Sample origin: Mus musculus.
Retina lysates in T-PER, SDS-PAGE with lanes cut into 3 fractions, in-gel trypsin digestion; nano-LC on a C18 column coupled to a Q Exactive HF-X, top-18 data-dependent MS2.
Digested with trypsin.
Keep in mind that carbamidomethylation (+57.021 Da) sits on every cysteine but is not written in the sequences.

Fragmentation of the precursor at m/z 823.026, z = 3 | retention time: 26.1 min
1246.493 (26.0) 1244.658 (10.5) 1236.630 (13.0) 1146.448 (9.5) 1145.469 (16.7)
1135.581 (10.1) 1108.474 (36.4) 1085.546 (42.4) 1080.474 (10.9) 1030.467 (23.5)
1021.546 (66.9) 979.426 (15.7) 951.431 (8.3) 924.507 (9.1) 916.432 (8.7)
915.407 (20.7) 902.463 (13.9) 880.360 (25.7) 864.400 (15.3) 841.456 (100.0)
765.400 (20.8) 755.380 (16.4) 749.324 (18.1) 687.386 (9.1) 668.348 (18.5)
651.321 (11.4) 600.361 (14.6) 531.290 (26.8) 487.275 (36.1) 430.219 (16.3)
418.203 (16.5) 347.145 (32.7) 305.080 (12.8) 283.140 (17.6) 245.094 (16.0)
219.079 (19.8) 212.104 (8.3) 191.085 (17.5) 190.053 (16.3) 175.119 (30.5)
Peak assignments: y1 +R 175.119, y3 +QD 418.203, y4 +L 531.290, y5 +H 668.348, y6 +S 755.380, y7 +C 915.407, y9 +DD 1145.469, y10 +T 1246.493, y17^2+ 1030.467, b6 749.324, b7 +M 880.360, b8 +V 979.426, b9 +E 1108.474, y5-NH3 651.321, b18-H2O^2+ 1080.474, a8 951.431
Interpretation: EDYRGQMVEITDDCSHLQDR (confident)
Matched intensity: 37%; Bond coverage: 13 of 19; Observed mass: 2466.056 Da